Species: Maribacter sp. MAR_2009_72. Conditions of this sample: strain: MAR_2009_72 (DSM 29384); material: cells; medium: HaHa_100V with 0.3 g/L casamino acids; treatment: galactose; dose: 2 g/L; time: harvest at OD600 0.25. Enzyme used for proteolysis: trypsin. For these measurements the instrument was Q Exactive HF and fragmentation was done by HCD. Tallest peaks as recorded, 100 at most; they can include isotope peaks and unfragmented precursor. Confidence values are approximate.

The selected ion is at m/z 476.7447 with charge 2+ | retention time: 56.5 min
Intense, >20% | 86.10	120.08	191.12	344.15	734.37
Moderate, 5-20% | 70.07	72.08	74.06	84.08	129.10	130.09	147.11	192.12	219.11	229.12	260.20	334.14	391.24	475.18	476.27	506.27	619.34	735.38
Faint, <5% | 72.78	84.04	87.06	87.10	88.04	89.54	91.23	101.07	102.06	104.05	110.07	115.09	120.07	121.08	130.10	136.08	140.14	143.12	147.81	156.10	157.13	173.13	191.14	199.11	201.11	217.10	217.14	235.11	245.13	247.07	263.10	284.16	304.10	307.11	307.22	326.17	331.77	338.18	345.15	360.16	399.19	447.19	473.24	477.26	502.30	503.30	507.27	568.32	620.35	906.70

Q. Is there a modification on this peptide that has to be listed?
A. Negative.

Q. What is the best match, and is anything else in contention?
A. AFDIDMIK
Certainty: near certain, 99%
Next best: nothing close

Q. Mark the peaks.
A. 84.08 (immonium K-NH3) | 86.10 (immonium L/I) | 87.10 (immonium L/I+i) | 88.04 (immonium D) | 104.05 (immonium M) | 120.08 (immonium F) | 121.08 (immonium F+i) | 129.10 (y1-H2O) | 130.09 (y1-NH3) | 130.10 (y1-H2O+i) | 147.11 (y1) | 191.12 (a2) | 192.12 (a2+i) | 217.14 (int(MI-CO)) | 219.11 (b2) | 229.12 (int(DI)) | 235.11 (int(FD-CO)) | 245.13 (int(MI)) | 247.07 (int(DM)) | 260.20 (y2) | 263.10 (int(FD)) | 334.14 (b3) | 344.15 (int(DID)) | 345.15 (int(DID)+i) | 360.16 (int(IDM)) | 391.24 (y3) | 475.18 (int(DIDM)) | 506.27 (y4) | 507.27 (y4+i) | 619.34 (y5) | 620.35 (y5+i) | 734.37 (y6) | 735.38 (y6+i)

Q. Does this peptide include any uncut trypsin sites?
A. Missed sites: 0.

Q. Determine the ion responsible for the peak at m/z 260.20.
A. At m/z 260.20 the ion is y2, which denotes the last 2 residues (IK), charge 1+.

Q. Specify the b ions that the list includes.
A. b2 and b3.